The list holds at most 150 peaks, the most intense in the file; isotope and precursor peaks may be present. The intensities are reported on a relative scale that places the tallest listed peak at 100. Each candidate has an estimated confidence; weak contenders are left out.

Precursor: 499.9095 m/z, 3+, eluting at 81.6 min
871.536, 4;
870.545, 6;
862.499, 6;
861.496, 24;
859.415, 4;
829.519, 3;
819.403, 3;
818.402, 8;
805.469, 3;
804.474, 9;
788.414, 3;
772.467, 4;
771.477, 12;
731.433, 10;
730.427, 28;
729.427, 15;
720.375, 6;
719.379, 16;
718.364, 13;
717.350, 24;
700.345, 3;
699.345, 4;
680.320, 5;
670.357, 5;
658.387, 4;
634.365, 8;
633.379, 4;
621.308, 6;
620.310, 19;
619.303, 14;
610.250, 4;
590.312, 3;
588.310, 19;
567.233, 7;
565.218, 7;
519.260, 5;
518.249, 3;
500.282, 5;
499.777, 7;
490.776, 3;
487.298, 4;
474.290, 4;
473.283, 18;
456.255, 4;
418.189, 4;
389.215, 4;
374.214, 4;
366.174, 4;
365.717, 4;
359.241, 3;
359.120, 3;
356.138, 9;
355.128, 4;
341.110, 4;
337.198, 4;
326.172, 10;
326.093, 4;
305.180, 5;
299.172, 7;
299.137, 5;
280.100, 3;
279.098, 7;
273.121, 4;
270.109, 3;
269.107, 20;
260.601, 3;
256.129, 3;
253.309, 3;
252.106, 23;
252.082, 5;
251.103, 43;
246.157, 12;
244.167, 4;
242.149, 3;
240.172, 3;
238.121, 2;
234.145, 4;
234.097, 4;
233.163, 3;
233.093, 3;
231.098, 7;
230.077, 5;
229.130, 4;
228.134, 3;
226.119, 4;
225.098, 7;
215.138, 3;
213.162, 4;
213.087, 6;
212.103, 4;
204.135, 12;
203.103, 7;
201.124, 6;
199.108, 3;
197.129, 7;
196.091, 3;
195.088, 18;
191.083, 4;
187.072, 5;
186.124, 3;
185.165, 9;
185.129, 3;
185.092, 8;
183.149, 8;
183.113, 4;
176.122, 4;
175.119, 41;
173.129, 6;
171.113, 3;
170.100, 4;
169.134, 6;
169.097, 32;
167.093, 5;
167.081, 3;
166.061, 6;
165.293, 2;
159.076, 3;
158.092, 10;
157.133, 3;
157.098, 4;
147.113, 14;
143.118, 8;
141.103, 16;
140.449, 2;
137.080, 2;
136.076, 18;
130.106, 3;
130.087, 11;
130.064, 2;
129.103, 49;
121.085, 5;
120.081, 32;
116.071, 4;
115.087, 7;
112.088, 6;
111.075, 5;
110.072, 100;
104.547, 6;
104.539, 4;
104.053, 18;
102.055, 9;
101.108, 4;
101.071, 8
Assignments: 175.12 (y(1) +R), 246.16 (y(2) +A), 359.24 (y(3) +I), 473.28 (y(4) +N), 588.31 (y(5) +D), 717.35 (y(6) +E), 818.40 (y(7) +T), 269.11 (b(2) +MH), 356.14 (b(3) +S), 567.23 (b(5) +PN), 680.32 (b(6) +L), 158.09 (y(1)-NH3), 229.13 (y(2)-NH3), 456.26 (y(4)-NH3), 699.35 (y(6)-H2O), 299.14 (internal-SPN), 299.17 (internal-NIA), 341.11 (internal-EDN-H2O), 359.12 (internal-EDN), 102.06 (imm(E)), 104.05 (imm(M)), 110.07 (imm(H)), 112.09 (imm(R-NH3)), 111.08 (imm(H) iso1), 176.12 (y(1) iso1), 270.11 (b(2) iso1), 474.29 (y(4) iso1), 700.35 (y(6)-H2O iso1), 819.40 (y(7) iso1)
Interpretation: MHSPNLTEDNIAR
Posterior probability: 99%
Mods: none | Calculated monoisotopic mass: 1496.7042 Da | Error: +1.7 ppm | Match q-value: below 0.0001 | Protein: site-specific DNA-methyltransferase (adenine-specific) (BB0912, A0A0H3LJK0) | Protein positions: 1-13 | Species: Bordetella bronchiseptica | Stretches of unproven order: M1-H2, P4-N5

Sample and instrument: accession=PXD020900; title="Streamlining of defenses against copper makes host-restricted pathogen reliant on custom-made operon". Taxonomy: Bordetella bronchiseptica. The sample: material: cells; medium: Stainer-Scholte medium. Protease for the digest: trypsin. Acquired on Q Exactive.